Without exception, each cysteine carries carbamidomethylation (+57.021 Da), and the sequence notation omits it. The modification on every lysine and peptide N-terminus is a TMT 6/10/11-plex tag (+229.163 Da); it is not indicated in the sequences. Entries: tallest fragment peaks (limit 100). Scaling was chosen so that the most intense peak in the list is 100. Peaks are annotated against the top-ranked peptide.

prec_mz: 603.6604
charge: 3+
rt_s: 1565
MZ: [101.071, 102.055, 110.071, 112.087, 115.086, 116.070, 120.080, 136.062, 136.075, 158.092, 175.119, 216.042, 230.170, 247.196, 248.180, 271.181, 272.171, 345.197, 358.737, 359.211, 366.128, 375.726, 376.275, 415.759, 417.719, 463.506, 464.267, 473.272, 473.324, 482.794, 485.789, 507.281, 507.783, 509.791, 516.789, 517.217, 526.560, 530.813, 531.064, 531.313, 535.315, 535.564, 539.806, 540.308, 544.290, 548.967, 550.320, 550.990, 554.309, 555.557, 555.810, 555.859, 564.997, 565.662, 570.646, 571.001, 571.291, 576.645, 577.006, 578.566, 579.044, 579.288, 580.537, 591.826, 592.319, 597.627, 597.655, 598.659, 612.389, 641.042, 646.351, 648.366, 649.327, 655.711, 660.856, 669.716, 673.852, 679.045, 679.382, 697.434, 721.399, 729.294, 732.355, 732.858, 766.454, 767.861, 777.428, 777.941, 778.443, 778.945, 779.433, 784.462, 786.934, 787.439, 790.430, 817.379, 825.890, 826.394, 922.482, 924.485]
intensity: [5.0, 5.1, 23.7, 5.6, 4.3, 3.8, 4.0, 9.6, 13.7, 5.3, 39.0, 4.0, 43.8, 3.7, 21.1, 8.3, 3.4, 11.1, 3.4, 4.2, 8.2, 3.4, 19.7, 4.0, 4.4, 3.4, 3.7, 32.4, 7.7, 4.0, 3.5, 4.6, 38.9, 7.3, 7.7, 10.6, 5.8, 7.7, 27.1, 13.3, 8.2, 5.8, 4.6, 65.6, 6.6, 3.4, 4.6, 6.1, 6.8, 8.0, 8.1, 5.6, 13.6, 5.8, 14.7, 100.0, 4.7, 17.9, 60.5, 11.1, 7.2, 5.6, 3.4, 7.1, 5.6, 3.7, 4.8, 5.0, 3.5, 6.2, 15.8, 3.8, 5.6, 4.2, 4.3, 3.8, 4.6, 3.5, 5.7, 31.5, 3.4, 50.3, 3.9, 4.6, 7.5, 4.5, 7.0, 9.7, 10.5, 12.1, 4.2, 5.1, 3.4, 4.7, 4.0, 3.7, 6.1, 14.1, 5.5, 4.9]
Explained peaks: 101.071 [immonium Q], 102.055 [immonium E], 112.087 [immonium R-17], 158.092 [y1-17], 175.119 [y1], 230.170 [whole tag], 358.737 [b2^2], 359.211 [b1], 415.759 [b3^2], 464.267 [b4-18^2], 473.272 [b4^2], 507.783 [b5-98^2], 571.001 [precursor-98^3], 591.826 [b7-98^2], 597.655 [precursor-18^3], 648.366 [b8-98^2], 697.434 [y6], 766.454 [y7-98]
Peptide call: EKNDS[+79.9663]PAIQLR (prob. 0.99)
Modified residues: phosphorylation on S5; Bond coverage: 6 of 10; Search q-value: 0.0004; Neutral mass: 1807.959 Da

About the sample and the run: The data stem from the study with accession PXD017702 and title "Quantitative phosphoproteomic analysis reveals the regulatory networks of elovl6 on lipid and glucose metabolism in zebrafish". Taxonomy: Danio rerio. Sample conditions: material: liver; extract: IMAC phosphopeptide enrichment; tmt mix: wild type and elovl6 knockout livers. Digestion enzyme: trypsin. MS/MS on Q Exactive Plus, fragmentation by HCD.